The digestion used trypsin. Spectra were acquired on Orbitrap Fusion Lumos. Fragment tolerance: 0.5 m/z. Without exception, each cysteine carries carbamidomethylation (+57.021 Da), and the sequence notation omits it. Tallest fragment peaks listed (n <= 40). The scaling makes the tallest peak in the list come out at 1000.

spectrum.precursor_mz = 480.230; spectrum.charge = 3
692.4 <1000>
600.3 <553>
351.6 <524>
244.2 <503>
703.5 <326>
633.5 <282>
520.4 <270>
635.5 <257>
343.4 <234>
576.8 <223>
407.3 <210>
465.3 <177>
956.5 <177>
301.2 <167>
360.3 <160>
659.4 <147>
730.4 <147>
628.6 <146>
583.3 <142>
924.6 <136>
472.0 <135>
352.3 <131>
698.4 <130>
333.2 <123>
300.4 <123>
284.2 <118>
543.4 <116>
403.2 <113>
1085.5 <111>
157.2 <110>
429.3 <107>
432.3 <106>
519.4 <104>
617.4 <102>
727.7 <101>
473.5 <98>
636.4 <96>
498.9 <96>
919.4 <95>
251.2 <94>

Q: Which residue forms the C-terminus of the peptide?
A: Residue: lysine (K).

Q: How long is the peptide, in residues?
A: Peptide length = 12 residues.

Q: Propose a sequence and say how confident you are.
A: YHQNGFGDLYPK
Conf.: high
Other candidates: none in contention

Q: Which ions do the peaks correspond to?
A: 244.2 y2 | 407.3 y3 | 520.4 y4 | 635.5 y5 | 692.4 y6 | 301.2 b2 | 429.3 b3 | 543.4 b4 | 600.3 b5 | 919.4 b8 | 617.4 y5-H2O | 583.3 b5-NH3 | 730.4 b6-NH3 | 636.4 y5 isotope

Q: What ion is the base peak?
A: What appears at m/z 692.4 is y6, namely the last 6 residues (GDLYPK), charge 1+.

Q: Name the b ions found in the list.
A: b2, b3, b4, b5 and b8.

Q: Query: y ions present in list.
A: y2, y3, y4, y5 and y6.